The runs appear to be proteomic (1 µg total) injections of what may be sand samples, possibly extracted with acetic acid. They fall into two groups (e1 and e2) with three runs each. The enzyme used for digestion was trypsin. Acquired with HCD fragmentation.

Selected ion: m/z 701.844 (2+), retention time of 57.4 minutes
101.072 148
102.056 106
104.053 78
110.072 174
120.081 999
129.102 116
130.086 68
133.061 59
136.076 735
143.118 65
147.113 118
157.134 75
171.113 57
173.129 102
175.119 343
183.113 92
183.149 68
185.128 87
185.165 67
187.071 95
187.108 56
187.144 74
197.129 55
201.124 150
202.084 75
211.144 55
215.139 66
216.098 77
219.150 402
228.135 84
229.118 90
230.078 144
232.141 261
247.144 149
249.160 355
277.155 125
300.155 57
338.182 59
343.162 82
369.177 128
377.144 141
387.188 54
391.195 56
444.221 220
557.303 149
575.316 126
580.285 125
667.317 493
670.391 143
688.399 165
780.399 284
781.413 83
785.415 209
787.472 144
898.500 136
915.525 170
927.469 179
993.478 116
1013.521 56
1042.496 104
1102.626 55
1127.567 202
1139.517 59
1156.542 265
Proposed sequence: FVNDFISGFNSR - 0.99
Chemical formula: C64H91N17O19 | Matched intensity: 36% | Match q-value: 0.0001 | Order not fixed by the main ion series: F1-V2, G8-S11
Ion assignments:
- y1, 175.12
- y5, 580.29
- y6, 667.32
- y7, 780.40
- y8, 927.47
- y9, 1042.50
- y10, 1156.54
- b2, 247.14
- y10-NH3, 1139.52
- a2, 219.15
- internal NDF, 377.14
- F immonium, 120.08
Apparently also in the isolation window: ADLSVQVIALTDR (2+), giving b2 187.07, b3 300.16, b4 387.19, y3 391.20, y5 575.32, y6 688.40, y7 787.47, y8 915.53